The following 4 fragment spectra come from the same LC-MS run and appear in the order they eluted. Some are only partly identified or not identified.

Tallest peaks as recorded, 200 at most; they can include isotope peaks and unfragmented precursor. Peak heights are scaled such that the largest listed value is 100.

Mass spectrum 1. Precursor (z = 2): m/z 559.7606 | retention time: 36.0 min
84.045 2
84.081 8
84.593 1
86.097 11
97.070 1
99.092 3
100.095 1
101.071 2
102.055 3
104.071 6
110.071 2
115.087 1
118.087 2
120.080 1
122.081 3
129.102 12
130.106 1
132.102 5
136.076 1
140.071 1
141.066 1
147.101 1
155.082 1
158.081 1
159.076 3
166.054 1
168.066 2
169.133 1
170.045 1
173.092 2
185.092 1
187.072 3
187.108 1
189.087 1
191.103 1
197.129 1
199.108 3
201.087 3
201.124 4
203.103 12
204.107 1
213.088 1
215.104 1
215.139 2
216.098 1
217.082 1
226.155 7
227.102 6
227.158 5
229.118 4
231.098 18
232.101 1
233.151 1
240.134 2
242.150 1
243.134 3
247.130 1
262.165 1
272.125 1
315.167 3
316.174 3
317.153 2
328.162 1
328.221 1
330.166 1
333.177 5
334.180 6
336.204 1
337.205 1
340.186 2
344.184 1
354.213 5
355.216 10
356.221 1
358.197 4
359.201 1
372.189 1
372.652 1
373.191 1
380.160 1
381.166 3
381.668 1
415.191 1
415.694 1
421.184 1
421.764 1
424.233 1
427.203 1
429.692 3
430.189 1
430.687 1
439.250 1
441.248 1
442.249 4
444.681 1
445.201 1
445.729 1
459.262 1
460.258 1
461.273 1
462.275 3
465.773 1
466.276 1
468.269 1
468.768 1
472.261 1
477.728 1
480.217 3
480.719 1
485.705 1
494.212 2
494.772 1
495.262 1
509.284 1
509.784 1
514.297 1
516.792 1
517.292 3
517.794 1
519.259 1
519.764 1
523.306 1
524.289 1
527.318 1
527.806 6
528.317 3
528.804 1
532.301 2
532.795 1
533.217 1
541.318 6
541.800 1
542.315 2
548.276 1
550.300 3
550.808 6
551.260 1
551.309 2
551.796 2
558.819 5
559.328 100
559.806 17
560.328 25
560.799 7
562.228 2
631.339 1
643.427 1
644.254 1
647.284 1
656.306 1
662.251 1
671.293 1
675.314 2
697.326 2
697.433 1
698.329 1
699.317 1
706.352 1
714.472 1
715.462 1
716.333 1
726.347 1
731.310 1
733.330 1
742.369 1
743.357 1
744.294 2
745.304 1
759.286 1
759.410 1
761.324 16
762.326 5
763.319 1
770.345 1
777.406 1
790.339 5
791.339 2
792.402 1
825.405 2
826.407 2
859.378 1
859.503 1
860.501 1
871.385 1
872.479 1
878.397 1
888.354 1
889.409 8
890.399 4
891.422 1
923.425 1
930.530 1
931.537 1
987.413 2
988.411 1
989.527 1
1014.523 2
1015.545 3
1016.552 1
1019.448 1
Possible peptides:
* VEM(+15.99)RDNPEL (high, 85%)
Fragment annotation:
- immonium E-H2O, 84.045
- immonium L/I, 86.097
- immonium E, 102.055
- y1, 132.102
- a2, 201.124
- b2, 229.118
- y2-H2O, 243.134
- y3-H2O, 340.186
- y3, 358.197
- y3 iso1, 359.201
- y6 2+, 372.189
- b6-NH3 2+, 372.652
- b6 2+, 381.166
- b6 2+ iso1, 381.668
- b7 2+, 429.692
- b8-NH3 2+, 485.705
- b8 2+, 494.212
- internal M(+15.99)RDN, 533.217
- b5, 647.284
- b6-CH4SO, 697.326
- b6-CH4SO iso1, 698.329
- y6-NH3, 726.347
- a6, 733.330
- b6-NH3, 744.294
- b6-NH3 iso1, 745.304
- b6, 761.324
- b6 iso1, 762.326
- y7-CH4SO, 826.407
- y7, 890.399
- b8-CH4SO, 923.425
- b8, 987.413
- b8 iso1, 988.411
- y8, 1019.448

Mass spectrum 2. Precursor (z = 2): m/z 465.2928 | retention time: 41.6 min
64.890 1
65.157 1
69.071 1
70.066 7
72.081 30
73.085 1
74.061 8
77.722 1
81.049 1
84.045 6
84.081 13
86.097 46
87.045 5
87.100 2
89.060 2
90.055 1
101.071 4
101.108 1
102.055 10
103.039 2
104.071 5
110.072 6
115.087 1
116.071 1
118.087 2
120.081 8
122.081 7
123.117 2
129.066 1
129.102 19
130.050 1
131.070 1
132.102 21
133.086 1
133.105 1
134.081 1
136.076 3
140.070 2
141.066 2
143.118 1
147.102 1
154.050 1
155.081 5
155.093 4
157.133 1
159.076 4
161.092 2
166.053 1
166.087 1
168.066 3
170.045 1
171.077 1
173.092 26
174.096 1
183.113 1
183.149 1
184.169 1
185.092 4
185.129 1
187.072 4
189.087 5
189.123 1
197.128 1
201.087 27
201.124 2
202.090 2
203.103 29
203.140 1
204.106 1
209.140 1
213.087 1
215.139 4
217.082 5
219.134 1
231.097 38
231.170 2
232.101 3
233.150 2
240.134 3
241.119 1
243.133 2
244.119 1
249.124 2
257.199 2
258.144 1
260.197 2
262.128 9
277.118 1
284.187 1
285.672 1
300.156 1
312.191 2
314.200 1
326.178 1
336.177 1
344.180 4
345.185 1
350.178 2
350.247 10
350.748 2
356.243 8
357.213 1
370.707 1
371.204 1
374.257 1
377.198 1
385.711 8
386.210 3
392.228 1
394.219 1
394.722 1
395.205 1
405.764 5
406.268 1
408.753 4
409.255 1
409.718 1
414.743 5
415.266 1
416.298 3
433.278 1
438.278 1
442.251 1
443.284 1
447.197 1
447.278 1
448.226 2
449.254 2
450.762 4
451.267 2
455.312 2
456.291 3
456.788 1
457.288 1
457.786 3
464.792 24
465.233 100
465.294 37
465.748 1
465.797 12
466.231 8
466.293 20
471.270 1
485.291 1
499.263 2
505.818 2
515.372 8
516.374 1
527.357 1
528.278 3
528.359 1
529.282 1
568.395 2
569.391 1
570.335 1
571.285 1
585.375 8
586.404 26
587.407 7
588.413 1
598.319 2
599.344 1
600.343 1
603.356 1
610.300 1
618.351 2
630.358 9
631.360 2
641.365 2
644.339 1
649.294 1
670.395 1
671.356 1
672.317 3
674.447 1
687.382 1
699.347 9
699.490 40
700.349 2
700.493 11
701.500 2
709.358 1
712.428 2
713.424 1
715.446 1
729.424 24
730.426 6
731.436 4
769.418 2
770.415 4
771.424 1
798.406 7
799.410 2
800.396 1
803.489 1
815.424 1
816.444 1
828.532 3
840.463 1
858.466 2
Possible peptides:
* TELAVRKL (very high, 99%)
Fragment annotation:
- immonium V, 72.081
- immonium V iso1, 73.085
- a1, 74.061
- immonium E-H2O, 84.045
- immonium K-NH3, 84.081
- immonium L/I, 86.097
- immonium L/I iso1, 87.100
- immonium K, 101.108
- immonium E, 102.055
- y1, 132.102
- y1 iso1, 133.105
- internal LA-CO, 157.133
- internal LA, 185.129
- a2, 203.103
- a2 iso1, 204.106
- b2-H2O, 213.087
- internal EL-CO, 215.139
- b2, 231.097
- b2 iso1, 232.101
- internal EL, 243.133
- y2, 260.197
- b3, 344.180
- b3 iso1, 345.185
- y6 2+, 350.247
- y6 2+ iso1, 350.748
- y7-H2O 2+, 405.764
- y7-H2O 2+ iso1, 406.268
- y3, 416.298
- internal AVRK, 455.312
- precursor-H2O 2+, 456.291
- precursor 2+, 465.294
- precursor 2+ iso1, 465.797
- y5, 586.404
- y5 iso1, 587.407
- y5 iso2, 588.413
- b6, 670.395
- y6, 699.490
- y6 iso1, 700.493
- y6 iso2, 701.500
- y7, 828.532

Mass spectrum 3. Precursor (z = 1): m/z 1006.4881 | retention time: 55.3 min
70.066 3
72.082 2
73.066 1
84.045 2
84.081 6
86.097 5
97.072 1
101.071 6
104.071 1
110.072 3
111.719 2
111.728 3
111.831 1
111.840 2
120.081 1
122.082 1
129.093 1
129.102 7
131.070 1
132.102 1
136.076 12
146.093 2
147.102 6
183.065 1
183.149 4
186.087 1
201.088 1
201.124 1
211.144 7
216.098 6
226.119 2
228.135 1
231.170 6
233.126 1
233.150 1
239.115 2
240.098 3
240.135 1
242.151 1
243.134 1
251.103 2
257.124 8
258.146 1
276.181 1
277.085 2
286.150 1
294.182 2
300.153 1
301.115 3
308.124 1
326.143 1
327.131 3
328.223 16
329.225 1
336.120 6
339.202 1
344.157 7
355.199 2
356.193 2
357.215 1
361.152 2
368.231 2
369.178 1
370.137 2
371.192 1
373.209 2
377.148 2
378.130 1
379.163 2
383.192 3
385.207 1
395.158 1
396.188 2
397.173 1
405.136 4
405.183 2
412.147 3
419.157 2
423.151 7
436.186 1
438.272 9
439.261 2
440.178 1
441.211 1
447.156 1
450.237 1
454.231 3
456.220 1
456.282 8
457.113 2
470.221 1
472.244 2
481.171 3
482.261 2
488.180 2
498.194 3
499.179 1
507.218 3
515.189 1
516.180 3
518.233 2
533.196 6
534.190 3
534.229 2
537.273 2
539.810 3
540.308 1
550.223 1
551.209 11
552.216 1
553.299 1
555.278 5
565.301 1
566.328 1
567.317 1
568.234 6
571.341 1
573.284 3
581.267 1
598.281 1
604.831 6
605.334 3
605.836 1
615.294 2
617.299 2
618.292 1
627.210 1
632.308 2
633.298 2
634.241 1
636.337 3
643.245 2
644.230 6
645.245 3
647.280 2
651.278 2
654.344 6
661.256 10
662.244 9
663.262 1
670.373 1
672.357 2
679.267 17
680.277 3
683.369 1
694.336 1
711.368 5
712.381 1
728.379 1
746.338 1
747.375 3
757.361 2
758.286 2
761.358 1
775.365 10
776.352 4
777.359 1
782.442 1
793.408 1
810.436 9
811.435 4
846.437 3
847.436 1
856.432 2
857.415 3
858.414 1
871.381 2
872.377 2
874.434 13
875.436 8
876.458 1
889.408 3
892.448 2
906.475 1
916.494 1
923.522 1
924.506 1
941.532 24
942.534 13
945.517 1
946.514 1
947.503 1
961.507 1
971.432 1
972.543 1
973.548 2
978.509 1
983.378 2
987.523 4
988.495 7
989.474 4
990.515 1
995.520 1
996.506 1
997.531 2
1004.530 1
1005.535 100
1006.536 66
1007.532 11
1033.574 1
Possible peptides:
* GDYSQQPLV (high, 95%)
Fragment annotation:
- immonium P, 70.066
- immonium V, 72.082
- immonium Q-NH3, 84.045
- immonium L/I, 86.097
- immonium Q, 101.071
- immonium Y, 136.076
- y2, 231.170
- a3, 308.124
- y3, 328.223
- y3 iso1, 329.225
- b3, 336.120
- internal QPL, 339.202
- internal SQQ, 344.157
- internal YSQ-H2O, 361.152
- internal YSQ, 379.163
- a4, 395.158
- b4-H2O, 405.136
- b4, 423.151
- y4-H2O, 438.272
- internal SQQP, 441.211
- y4, 456.282
- internal YSQQ, 507.218
- b5-H2O, 533.196
- b5, 551.209
- b5 iso1, 552.216
- y5-NH3, 567.317
- a6, 651.278
- y6-NH3, 654.344
- b6-H2O, 661.256
- b6-NH3, 662.244
- b6, 679.267
- b6 iso1, 680.277
- b8-NH3, 872.377
- b8, 889.408

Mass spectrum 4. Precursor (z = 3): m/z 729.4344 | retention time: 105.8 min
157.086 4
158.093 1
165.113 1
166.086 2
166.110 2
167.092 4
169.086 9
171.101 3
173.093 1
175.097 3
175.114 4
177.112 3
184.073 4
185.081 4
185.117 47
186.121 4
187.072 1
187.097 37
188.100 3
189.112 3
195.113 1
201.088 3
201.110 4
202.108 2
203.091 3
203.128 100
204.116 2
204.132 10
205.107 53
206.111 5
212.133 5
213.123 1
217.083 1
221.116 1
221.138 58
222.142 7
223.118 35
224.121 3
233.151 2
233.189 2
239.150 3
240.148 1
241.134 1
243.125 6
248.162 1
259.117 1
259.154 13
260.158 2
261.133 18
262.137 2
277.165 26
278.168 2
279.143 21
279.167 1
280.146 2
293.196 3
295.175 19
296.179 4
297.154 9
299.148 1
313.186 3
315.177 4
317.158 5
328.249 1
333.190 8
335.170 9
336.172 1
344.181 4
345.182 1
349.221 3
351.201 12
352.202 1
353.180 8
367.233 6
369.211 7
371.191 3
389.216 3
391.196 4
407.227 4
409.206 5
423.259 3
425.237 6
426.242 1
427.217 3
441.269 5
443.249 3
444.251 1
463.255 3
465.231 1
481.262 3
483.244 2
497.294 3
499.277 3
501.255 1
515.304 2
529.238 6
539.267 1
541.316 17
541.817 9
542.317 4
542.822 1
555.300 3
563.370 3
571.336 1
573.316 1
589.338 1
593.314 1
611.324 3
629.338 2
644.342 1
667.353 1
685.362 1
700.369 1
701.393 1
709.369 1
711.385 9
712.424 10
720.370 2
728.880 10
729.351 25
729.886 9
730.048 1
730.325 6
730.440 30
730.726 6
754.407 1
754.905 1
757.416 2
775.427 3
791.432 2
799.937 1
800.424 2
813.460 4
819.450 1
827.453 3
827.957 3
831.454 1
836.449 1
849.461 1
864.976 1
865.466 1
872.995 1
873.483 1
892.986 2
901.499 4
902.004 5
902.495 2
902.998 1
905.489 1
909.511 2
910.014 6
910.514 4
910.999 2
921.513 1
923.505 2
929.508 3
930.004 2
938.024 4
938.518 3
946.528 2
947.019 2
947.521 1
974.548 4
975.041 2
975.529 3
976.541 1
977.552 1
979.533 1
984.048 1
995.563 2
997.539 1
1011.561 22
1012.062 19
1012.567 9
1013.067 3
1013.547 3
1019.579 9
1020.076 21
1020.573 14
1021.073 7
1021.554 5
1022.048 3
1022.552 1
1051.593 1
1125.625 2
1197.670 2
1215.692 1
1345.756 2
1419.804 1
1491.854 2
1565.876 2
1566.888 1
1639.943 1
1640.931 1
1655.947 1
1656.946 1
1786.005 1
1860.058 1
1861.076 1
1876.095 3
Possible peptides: unidentified

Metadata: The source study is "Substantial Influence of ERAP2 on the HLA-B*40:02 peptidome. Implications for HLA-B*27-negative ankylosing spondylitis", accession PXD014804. Sample species: Homo sapiens. Conditions of this sample: strain: HMy2.C1R transfected with HLA-B*40:02; material: B lymphoblastoid cells; extract: HLA class I-bound peptides (W6/32 immunoaffinity, acid elution). Peptides analyzed as is, no protease digest. Data were collected with HCD fragmentation on Q Exactive.